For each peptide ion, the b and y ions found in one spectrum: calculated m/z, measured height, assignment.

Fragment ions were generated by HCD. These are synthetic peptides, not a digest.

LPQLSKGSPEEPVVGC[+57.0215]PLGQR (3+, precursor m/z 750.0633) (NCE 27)
787.388 (999)[y7]  541.792 (949)[y10^2]  886.456 (579)[y8]  570.336 (490)[y5]  681.867 (450)[b13^2]  632.333 (400)[b12^2]  583.806 (360)[b11^2]  1166.605 (300)[b11]  1082.578 (290)[y10]  731.401 (210)[b14^2]
730.366 (200)[y6]  339.203 (110)[b3]  443.732 (110)[y8^2]  985.525 (110)[y9]  211.144 (100)[b2]  360.199 (90)[y3]  811.467 (90)[b8]  285.672 (80)[y5^2]  888.453 (80)[b17^2]  1019.523 (80)[y19^2]
365.687 (70)[y6^2]  452.287 (70)[b4]  519.285 (70)[b10^2]  898.952 (60)[y17^2]  955.494 (60)[y18^2]  1037.563 (60)[b10]  539.319 (50)[b5]  719.361 (50)[y13^2]  175.119 (40)[y1]  606.314 (40)[y11^2]
667.414 (40)[b6]  759.912 (40)[b15^2]  1362.726 (40)[b13]  473.283 (30)[y4]  1068.049 (30)[y20^2]  303.178 (20)[y2]  839.927 (20)[b16^2]  855.436 (20)[y16^2]  1211.620 (20)[y11]  454.764 (10)[b9^2]
724.435 (10)[b7]

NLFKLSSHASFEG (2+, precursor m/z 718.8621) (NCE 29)
228.134 (999)[b2]  681.346 (999)[b12^2]  543.291 (699)[b10^2]  375.203 (566)[b3]  1209.590 (566)[y11]  1062.521 (533)[y10]  934.427 (500)[y9]  499.775 (366)[b9^2]  605.299 (366)[y11^2]  464.256 (300)[b8^2]
821.342 (266)[y8]  205.082 (200)[y2]  998.542 (200)[b9]  616.825 (166)[b11^2]  647.278 (166)[y6]  734.310 (166)[y7]  927.505 (166)[b8]  1085.574 (166)[b10]  352.150 (133)[y3]  439.182 (100)[y4]
616.382 (100)[b5]  661.841 (100)[y12^2]

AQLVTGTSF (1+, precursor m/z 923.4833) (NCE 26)
313.187 (999)[b3]  512.235 (699)[y5]  412.255 (490)[b4]  513.303 (400)[b5]  671.372 (350)[b7]  200.103 (330)[b2]  611.304 (270)[y6]  570.325 (190)[b6]  724.388 (150)[y7]  758.404 (150)[b8]
253.118 (80)[y2]  354.166 (50)[y3]  411.187 (40)[y4]  852.446 (10)[y8]

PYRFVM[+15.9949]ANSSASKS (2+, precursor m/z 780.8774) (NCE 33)
234.145 (999)[y2]  1240.578 (826)[b11]  321.177 (749)[y3]  498.242 (596)[b8^2]  1327.610 (557)[b12]  663.361 (538)[b5]  728.356 (480)[b13^2]  479.246 (423)[y5]  541.758 (403)[b9^2]  995.477 (403)[b8]
392.214 (365)[y4]  810.397 (327)[b6]  417.224 (307)[b3]  566.278 (288)[y6]  881.434 (250)[b7]  1082.509 (211)[b9]  261.123 (173)[b2]  441.221 (135)[b7^2]  564.293 (135)[b4]  751.358 (115)[y8]

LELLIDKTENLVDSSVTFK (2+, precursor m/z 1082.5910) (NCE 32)
356.218 (999)[b3]  243.134 (689)[b2]  469.302 (480)[b4]  395.229 (330)[y3]  783.388 (260)[y7]  668.361 (250)[y6]  1339.674 (250)[y12]  1582.796 (250)[y14]  294.181 (220)[y2]  882.457 (140)[y8]
147.113 (130)[y1]  1109.584 (130)[y10]  1238.626 (130)[y11]  1467.769 (120)[y13]  1695.880 (110)[y15]  961.528 (90)[y17^2]  494.297 (80)[y4]  581.329 (80)[y5]  582.386 (80)[b5]  734.388 (80)[y13^2]
904.986 (80)[y16^2]  791.902 (70)[y14^2]  848.444 (70)[y15^2]  926.556 (70)[b8]  995.541 (70)[y9]  1055.598 (60)[b9]  1169.641 (60)[b10]  1496.821 (60)[b13]  1282.725 (50)[b11]  1381.794 (50)[b12]
1808.964 (40)[y16]  585.324 (30)[b10^2]  641.866 (30)[b11^2]  697.413 (30)[b6]  1026.049 (30)[y18^2]  691.401 (20)[b12^2]  748.914 (20)[b13^2]

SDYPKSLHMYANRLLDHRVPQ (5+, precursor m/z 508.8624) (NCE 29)
147.076 (999)[y1]  244.129 (902)[y2]  741.402 (886)[y12^2]  725.725 (838)[y18^3]  203.066 (806)[b2]  636.358 (709)[y5]  693.374 (693)[y17^3]  538.284 (500)[y13^3]  583.970 (500)[y14^3]  650.676 (467)[y16^3]
806.922 (451)[y13^2]  659.871 (387)[y11^2]  635.649 (354)[b16^3]  318.682 (322)[y5^2]  464.730 (306)[b8^2]  499.299 (274)[y4]  494.604 (226)[y12^3]  791.393 (177)[b7]  366.130 (145)[b3]  751.385 (145)[y6]
875.452 (129)[y14^2]  343.198 (113)[y3]  624.352 (97)[y10^2]  621.665 (81)[y15^3]  975.510 (81)[y16^2]  530.250 (48)[b9^2]

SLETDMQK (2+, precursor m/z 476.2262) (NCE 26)
751.329 (999)[y6]  201.123 (500)[b2]  622.286 (360)[y5]  521.239 (80)[y4]  406.212 (70)[y3]  275.171 (50)[y2]  147.113 (40)[y1]  330.166 (40)[b3]  432.710 (30)[y7^2]  864.413 (20)[y7]

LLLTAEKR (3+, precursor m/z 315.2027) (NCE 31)
604.341 (999)[y5]  503.294 (440)[y4]  303.214 (330)[y2]  175.119 (290)[y1]  302.674 (240)[y5^2]  717.425 (140)[y6]  432.257 (120)[y3]  227.175 (110)[b2]  359.216 (110)[y6^2]  252.150 (80)[y4^2]

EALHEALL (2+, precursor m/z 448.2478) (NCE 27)
132.102 (999)[y1]  651.310 (871)[b6]  764.394 (602)[b7]  245.186 (179)[y2]  580.273 (141)[b5]  451.230 (128)[b4]  326.158 (51)[b6^2]  695.409 (51)[y6]  201.087 (26)[b2]  582.325 (26)[y5]
766.446 (13)[y7]